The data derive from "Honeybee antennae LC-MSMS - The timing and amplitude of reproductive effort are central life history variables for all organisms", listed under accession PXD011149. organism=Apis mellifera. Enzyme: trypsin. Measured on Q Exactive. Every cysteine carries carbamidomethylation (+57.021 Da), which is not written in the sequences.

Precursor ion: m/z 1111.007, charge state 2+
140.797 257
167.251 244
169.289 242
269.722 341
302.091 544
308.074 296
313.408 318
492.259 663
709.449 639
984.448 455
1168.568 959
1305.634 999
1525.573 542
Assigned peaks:
492.259 y4
984.448 y8
1168.568 y10 +AL
1305.634 y11 +H
Possible identities:
1. DYSGFFAQHALNNTYPGYR 60%
Precursor neutral mass: 2219.999 Da